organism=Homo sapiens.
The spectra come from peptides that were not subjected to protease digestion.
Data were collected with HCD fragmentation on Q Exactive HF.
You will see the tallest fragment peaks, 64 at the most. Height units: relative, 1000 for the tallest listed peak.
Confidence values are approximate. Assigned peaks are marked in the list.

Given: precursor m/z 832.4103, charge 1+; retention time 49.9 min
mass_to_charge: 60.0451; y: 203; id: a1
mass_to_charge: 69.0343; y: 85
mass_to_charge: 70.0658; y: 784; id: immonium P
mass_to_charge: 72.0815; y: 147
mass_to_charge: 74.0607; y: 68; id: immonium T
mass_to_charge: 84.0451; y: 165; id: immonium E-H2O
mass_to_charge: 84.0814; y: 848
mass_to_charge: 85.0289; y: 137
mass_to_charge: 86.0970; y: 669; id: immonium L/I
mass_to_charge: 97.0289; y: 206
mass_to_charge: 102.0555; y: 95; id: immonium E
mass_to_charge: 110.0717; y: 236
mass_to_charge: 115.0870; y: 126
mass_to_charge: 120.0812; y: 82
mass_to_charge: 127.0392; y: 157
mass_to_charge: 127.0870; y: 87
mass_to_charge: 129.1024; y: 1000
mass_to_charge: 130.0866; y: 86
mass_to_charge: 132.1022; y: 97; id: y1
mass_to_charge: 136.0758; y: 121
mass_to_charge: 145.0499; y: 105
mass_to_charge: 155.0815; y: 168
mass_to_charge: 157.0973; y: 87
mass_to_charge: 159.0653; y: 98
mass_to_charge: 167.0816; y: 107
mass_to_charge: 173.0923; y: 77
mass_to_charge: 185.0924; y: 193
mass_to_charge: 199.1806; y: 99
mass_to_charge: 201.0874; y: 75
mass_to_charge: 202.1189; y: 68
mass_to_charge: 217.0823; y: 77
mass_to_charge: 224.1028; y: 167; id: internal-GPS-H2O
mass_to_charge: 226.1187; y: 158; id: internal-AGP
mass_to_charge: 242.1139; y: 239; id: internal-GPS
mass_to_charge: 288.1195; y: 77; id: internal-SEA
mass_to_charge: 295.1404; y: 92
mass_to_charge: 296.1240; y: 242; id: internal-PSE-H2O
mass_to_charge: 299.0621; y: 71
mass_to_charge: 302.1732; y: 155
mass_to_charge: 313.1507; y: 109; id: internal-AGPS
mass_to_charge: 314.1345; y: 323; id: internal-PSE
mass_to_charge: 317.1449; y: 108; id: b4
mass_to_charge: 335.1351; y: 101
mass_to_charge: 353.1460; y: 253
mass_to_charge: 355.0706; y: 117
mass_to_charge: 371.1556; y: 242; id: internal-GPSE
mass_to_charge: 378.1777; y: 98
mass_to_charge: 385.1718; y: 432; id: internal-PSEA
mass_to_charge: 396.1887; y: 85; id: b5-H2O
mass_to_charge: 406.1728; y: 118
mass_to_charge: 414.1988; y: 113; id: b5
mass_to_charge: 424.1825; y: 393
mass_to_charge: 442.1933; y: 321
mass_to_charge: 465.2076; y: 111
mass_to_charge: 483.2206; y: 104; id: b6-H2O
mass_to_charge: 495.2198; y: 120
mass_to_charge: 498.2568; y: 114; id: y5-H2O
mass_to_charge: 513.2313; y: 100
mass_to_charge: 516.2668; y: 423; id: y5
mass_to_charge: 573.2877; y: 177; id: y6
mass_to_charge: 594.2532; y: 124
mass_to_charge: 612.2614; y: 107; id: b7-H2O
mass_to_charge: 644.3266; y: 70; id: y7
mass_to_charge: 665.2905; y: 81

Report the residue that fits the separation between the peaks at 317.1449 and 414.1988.
The difference is 97.0539, which corresponds to proline (P), residue mass 97.0528.

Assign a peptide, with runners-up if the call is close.
STAGPSEAL
Posterior probability: 0.99

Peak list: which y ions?
y1, y5, y6 and y7.

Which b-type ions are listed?
b4 and b5.

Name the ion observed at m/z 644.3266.
The peak at m/z 644.3266 is assigned to y7, which represents the last 7 residues (AGPSEAL), charge 1+.

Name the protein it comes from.
Nucleolar complex protein 2 homolog (NOC2L, Q9Y3T9), residues 420 to 428.